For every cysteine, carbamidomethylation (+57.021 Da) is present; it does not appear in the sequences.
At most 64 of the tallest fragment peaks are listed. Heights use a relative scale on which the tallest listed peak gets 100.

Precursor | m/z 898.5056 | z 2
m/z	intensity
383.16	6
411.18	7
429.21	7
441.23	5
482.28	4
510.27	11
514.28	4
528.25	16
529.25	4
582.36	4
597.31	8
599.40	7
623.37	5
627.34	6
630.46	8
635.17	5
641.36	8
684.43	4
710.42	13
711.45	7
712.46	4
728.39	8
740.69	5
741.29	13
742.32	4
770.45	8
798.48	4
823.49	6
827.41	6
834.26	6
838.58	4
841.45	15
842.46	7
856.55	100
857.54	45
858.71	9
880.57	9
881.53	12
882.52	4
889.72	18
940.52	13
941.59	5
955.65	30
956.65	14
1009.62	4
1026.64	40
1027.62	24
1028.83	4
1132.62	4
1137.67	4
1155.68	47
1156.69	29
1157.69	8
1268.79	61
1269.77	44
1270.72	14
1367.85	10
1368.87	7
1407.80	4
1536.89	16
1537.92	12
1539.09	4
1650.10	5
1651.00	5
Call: EADLVIEAVPEKLEIK (firm, 99%)
Chemical formula: C81H138N18O27; Calculated monoisotopic mass: 1794.9979 Da; Precursor mass error: -0.7 ppm; Explained intensity: 78%; Cleavages seen: 11 of 15; Protein match: 3-hydroxybutyryl-CoA dehydrogenase (HNR31_001948, A0A7V9Z755); Protein positions: 82-97; Protein's organism: Thermaerobacillus caldiproteolyticus; Order taken from the database: E1-A2, P10-E11, K12-L13, I15-K16
Fragment annotation:
y7: 856.55
y11: 1268.79
y10: 1155.68
y7 M+1: 857.54
y11 M+1: 1269.77
y9: 1026.64
y8: 955.65
y10 M+1: 1156.69
y9 M+1: 1027.62
p-18(2+): 889.72
b5: 528.25
b14: 1536.89
b8: 841.45
y8 M+1: 956.65
y13(2+): 741.29
b9: 940.52
b14 M+1: 1537.92
b5-18: 510.27
y12: 1367.85
b6: 641.36
b7: 770.45
y5: 630.46
b4-18: 411.18
b8 M+1: 842.46
y12 M+1: 1368.87
b4: 429.21
b8-18: 823.49
b6-18: 623.37
b9 M+1: 941.59
y10-18: 1137.67
y12(2+): 684.43
y14(2+): 798.48
y7-18: 838.58
b5 M+1: 529.25
b13: 1407.80

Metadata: The sample was prepared from Thermaerobacillus caldiproteolyticus. The sample: strain: 1A02591; material: culture supernatant (secretome); medium: casein medium (0.3% casein, 0.2% yeast extract, artificial seawater, pH 7.5); time: 12 h growth at 55°C; extract: TCA/acetone precipitated proteins, trypsin digest; genome: JAEILW000000000. The peptides result from digestion with trypsin. Fragmentation: CID; instrument: LTQ Orbitrap Elite. Fragment masses are of low resolution, good to about 0.5 m/z.